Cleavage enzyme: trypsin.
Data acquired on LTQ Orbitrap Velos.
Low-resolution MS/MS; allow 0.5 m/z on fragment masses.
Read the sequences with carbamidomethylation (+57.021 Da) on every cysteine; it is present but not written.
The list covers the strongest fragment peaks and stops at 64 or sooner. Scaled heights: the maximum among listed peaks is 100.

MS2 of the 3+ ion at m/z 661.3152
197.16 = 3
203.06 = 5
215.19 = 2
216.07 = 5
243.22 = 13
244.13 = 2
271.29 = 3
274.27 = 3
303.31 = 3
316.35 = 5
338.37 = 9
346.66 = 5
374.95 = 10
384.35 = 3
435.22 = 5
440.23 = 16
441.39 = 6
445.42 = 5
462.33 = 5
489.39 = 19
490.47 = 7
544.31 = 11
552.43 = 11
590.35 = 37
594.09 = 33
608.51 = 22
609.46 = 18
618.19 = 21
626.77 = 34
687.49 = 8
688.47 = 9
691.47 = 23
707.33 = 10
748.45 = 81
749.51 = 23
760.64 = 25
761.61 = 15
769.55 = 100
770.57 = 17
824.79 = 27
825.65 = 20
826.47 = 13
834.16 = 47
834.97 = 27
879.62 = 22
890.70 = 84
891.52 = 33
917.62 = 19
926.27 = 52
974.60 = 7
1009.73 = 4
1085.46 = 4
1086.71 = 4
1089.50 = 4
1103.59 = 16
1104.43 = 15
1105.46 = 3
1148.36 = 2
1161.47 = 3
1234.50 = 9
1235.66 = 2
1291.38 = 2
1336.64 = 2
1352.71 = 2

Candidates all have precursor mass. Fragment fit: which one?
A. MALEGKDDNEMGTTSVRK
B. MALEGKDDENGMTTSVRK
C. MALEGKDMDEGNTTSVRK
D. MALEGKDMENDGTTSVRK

Pick A, MALEGKDDNEMGTTSVRK. The number of matched b and y ions is 23 for A, 18 for B, 14 for C and 18 for D.

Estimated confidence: confident
Peak labels: 303.31 [y2], 489.39 [y4], 590.35 [y5], 691.47 [y6], 748.45 [y7], 879.62 [y8], 440.23 [y8++], 1352.71 [y12], 769.55 [y14++], 834.16 [y15++], 890.70 [y16++], 594.09 [y16+++], 926.27 [y17++], 203.06 [b2], 316.35 [b3], 445.42 [b4], 974.60 [b9], 1103.59 [b10], 552.43 [b10++], 1234.50 [b11], 384.35 [y3-H2O], 760.64 [y14-H2O++], 1085.46 [b10-H2O], 374.95 [y7++ or y10+++], 490.47 [y4 M+1], 749.51 [y7 M+1], 1235.66 [b11 M+1]